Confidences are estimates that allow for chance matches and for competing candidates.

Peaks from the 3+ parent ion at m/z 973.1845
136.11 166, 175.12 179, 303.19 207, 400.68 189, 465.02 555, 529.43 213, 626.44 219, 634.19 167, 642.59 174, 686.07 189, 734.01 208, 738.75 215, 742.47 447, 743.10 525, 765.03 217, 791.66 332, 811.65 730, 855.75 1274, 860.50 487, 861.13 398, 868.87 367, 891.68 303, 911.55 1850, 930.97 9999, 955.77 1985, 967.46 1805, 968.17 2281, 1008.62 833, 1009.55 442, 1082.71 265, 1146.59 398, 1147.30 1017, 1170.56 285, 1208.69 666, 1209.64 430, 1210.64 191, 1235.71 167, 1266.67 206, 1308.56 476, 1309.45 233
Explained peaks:
303.19: y(2)
465.02: y(7) 2+
529.43: y(8) 2+
742.47: y(12) 2+
765.03: y(20) 3+
855.75: y(14) 2+
930.97: b(18) 2+
955.77: y(16) 2+
967.46: parent-H2O 3+
1008.62: b(10)
1009.55: b(10) isotope
1146.59: y(20) 2+
1208.69: b(12)
1209.64: b(12) isotope
1266.67: y(10)-NH3
1308.56: b(24) 2+
Assignment: GEAVLRPGLDAEPELSPEEQRVLERK
P(correct): 0.90
Alternative assignments: none close
Elemental formula: C125H209N37O43; Monoisotopic mass: 2916.5305 Da; Explained intensity: 64%; Protein: Protein cholesin (CHLSN, Q9BRJ6); Position in protein: 44-69; Organism: Homo sapiens

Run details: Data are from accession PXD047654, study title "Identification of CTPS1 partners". Organism(s): Homo sapiens. The study asks which proteins associate with the CTP synthetase CTPS1. GFP-tagged CTPS1 or GFP alone was stably expressed in CTPS1-knockout HEK293T cells and pulled down with anti-GFP beads for interactor identification by LC-MS/MS, with four independent samples per bait. Sample details: strain: HEK293T; material: cells; extract: GFP-Trap immunoprecipitate, on-bead tryptic digest. Digestion was done with trypsin. MS2 spectra: HCD, acquired on Orbitrap Fusion. MS2 resolution: low (0.5 m/z tolerance).